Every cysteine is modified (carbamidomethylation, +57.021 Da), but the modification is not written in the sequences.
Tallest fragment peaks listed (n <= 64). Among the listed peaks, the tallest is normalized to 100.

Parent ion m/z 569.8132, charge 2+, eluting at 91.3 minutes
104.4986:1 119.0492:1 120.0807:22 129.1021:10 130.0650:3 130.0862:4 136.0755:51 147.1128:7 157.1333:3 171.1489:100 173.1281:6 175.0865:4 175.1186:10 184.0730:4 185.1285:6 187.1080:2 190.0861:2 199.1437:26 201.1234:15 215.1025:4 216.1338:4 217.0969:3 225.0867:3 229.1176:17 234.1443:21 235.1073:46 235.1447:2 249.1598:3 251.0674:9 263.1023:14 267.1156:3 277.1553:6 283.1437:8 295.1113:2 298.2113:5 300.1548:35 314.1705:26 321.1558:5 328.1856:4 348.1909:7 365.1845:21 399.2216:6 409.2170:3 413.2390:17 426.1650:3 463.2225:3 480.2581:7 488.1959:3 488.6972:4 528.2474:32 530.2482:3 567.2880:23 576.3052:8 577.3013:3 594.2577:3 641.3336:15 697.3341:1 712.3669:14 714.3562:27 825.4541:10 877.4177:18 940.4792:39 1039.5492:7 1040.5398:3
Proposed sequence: VVDLAIYMSK (very strong, 99%)
Molecular formula: C52H87N11O15S
Theoretical neutral mass: 1137.6104 Da
Mass error: +1.3 ppm
Intensity explained: 67%
Bond coverage: 9 of 9
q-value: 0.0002
Protein: Glyceraldehyde-3-phosphate dehydrogenase (D9Q98_008926, A0A9D4YTN3)
Taxon: Chlorella vulgaris
Measured neutral mass: 1137.612 Da
Matched peaks: 171.1489 [a2]; 136.0755 [immonium Y]; 940.4792 [y8]; 300.1548 [internal DLA]; 528.2474 [y4]; 199.1437 [b2]; 314.1705 [b3]; 365.1845 [y3]; 234.1443 [y2]; 413.2390 [internal DLAI]; 229.1176 [internal DL]; 641.3336 [y5]; 201.1234 [internal DL-CO]; 712.3669 [y6]; 129.1021 [y1-H2O]; 825.4541 [y7]; 1039.5492 [y9]; 147.1128 [y1]; 348.1909 [internal AIY]; 399.2216 [internal VDLA]; 185.1285 [internal LA]; 277.1553 [internal IY]; 298.2113 [internal LAI]; 130.0862 [y1-NH3]; 328.1856 [internal VDL]; 216.1338 [y2-H2O]; 215.1025 [internal VD]; 157.1333 [internal LA-CO]; 267.1156 [internal YM-CO]; 249.1598 [internal IY-CO]; 187.1080 [internal VD-CO]; 295.1113 [internal YM]

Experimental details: Sample origin: Chlorella vulgaris. Protease for the digest: trypsin. Spectra were recorded on Q Exactive using HCD fragmentation.